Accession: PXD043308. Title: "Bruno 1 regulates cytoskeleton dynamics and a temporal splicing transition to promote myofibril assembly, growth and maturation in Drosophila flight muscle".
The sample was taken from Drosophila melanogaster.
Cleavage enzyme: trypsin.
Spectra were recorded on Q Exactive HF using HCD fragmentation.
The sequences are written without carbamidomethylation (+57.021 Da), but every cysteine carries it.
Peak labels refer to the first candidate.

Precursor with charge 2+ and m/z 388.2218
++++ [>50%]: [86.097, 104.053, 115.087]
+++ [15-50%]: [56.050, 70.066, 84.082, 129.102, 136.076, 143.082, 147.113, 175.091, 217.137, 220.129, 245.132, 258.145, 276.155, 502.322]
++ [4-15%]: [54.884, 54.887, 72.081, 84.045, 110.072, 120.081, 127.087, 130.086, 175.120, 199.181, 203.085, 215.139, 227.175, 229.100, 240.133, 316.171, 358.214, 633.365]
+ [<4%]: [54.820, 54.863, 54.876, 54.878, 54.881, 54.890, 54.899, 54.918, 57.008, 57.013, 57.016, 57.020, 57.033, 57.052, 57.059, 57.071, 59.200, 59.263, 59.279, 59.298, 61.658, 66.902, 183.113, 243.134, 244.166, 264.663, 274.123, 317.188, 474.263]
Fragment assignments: 147.113 [y1], 276.155 [y2], 502.322 [y4], 633.365 [y5], 317.188 [y5^2], 143.082 [b2], 274.123 [b3], 129.102 [y1-H2O], 130.086 [y1-NH3], 258.145 [y2-H2O], 115.087 [a2], 175.091 [AM-CO internal], 199.181 [LL-CO internal], 203.085 [AM internal], 215.139 [LE-CO internal], 217.137 [ML-CO internal], 227.175 [LL internal], 243.134 [LE internal], 245.132 [ML internal], 316.171 [AML internal], 358.214 [MLL internal], 84.045 [imm(E-H2O)], 84.082 [imm(K-NH3)], 86.097 [imm(L/I)], 104.053 [imm(M)]
Rank 1: AAMLLEK [fairly confident]
Mods: none; Elemental formula: C34H62N8O10S; Calculated mass: 774.4310 Da; Backbone bonds with an ion: 4 of 6; Measured neutral mass: 774.429 Da